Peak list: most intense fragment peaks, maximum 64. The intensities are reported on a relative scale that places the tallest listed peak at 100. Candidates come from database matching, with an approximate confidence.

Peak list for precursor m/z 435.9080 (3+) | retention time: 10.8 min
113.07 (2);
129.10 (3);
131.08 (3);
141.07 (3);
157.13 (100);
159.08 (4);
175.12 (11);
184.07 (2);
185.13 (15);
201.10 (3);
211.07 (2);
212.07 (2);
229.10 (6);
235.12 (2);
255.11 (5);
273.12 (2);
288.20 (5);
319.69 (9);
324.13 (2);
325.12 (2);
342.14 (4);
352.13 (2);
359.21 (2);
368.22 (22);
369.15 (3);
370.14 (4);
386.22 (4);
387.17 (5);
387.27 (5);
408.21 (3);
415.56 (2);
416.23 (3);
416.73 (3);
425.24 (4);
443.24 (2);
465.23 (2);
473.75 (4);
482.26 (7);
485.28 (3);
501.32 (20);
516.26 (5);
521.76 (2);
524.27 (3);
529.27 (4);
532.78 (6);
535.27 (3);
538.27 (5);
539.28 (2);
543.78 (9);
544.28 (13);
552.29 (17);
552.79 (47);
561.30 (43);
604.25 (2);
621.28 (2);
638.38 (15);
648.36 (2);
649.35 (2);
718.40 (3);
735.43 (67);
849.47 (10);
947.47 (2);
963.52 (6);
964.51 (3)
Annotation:
ion	m/z
a2	157.13
y6	735.43
y10-NH3²⁺	552.79
y10²⁺	561.30
y6²⁺	368.22
y4	501.32
y10-H2O²⁺	552.29
b2	185.13
y5	638.38
y1	175.12
y7	849.47
y5²⁺	319.69
y8²⁺	482.26
y8	963.52
int(NN)	229.10
y9²⁺	532.78
int(GTN-H2O)	255.11
y2	288.20
y3	387.27
int(GTNN)	387.17
y8-NH3²⁺	473.75
int(GT)	159.08
y7²⁺	425.24
y7-NH3²⁺	416.73
int(GT-H2O)	141.07
int(NN-CO)	201.10
int(GT-CO)	131.08
y6-NH3	718.40
y9-NH3²⁺	524.27
int(PH)	235.12
int(GTN)	273.12
Shortlist:
1. AIGTNNPHNVLR, 0.99
Molecular formula: C55H92N20O17 | Monoisotopic mass: 1304.6949 Da | Precursor error: +5.5 ppm | Share of listed intensity explained: 81% | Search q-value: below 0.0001 | Measured neutral mass: 1304.702 Da | Stretches of unproven order: A1-I2

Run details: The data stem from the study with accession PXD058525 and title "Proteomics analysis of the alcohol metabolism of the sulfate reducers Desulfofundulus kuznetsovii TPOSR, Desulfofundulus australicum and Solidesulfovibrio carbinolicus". The digestion used trypsin. Acquisition: HCD on Orbitrap Exploris 480.